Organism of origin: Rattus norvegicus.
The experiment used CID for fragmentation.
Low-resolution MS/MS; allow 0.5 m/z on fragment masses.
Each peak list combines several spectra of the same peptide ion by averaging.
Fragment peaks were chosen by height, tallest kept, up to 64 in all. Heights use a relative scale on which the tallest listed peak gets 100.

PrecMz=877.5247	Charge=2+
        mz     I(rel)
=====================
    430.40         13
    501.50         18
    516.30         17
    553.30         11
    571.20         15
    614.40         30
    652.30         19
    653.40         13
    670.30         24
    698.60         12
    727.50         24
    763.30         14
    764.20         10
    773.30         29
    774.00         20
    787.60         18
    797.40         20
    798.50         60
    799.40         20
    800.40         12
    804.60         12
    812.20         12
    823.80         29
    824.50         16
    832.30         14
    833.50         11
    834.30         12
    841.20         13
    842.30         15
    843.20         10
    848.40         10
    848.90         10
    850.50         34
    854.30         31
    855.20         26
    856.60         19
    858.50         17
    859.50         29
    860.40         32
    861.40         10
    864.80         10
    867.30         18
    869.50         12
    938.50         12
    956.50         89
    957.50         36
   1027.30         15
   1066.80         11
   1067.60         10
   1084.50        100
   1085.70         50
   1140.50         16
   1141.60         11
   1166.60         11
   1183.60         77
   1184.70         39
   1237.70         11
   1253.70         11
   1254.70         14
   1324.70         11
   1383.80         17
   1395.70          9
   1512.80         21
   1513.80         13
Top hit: LQESLVQSAAIIAALVK
Reliability: almost certain, 99%
Other contenders: none
Modifications: none | Molecular formula: C79H140N20O24 | Calculated monoisotopic mass: 1753.0349 Da | Protein's organism: Rattus norvegicus | Stretches of unproven order: L1-Q2, S4-L5, L15-K17
Annotation:
y6	614.40
y7	727.50
y8	798.50
y9	869.50
y10	956.50
y11	1084.50
y12	1183.60
y14	1383.80
y15	1512.80
b5	571.20
b6	670.30
b11	1140.50
b12	1253.70
b13	1324.70
b14	1395.70
b5-H2O	553.30
b6-H2O	652.30
y10-H2O or b9-H2O	938.50
y8 M+1	799.40
y10 M+1	957.50
y11 M+1	1085.70
b11 M+1	1141.60
y12 M+1	1184.70
y15 M+1	1513.80